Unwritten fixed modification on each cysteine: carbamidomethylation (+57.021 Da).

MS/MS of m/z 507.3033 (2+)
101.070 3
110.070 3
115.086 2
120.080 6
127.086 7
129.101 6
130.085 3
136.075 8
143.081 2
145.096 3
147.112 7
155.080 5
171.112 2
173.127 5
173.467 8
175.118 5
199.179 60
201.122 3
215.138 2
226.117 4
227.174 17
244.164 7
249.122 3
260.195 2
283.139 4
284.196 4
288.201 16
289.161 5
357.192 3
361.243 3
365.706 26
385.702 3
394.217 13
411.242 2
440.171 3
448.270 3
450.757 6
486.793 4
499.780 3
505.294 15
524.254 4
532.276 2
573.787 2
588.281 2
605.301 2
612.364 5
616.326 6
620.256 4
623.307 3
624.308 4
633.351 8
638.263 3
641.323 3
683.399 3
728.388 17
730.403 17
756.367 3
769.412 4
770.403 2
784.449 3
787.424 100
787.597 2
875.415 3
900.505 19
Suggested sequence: ILGPQGSTIK
Certainty: firm, 99%
Modified residues: none | Formula: C45H80N12O14 | Theoretical neutral mass: 1012.5917 Da | Mass error: +0.3 ppm | Matched intensity: 70% | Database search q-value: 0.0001 | Neutral mass: 1012.592 Da | Residues the ladder does not order: none
Peak labels:
- 147.11: y1
- 260.20: y2
- 361.24: y3
- 448.27: y4
- 505.29: y5
- 633.35: y6
- 730.40: y7
- 365.71: y7^2
- 787.42: y8
- 394.22: y8^2
- 900.51: y9
- 450.76: y9^2
- 227.17: b2
- 284.20: b3
- 129.10: y1-H2O
- 130.09: y1-NH3
- 616.33: y6-NH3
- 357.19: y7-NH3^2
- 769.41: y8-H2O
- 770.40: y8-NH3
- 385.70: y8-NH3^2
- 199.18: a2
- 127.09: int GP-CO
- 155.08: int GP
- 171.11: int LG
- 215.14: int TI
- 226.12: int PQ
- 283.14: int GPQ
- 101.07: imm Q

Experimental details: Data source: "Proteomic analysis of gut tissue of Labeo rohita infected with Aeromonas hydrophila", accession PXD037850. The biological source of the sample is Labeo rohita. Sample conditions: material: intestine tissue; treatment: vehicle (PBS injection); time: 48 hours post infection. Proteolytic enzyme: trypsin. How were the spectra acquired? On Orbitrap Fusion, using HCD.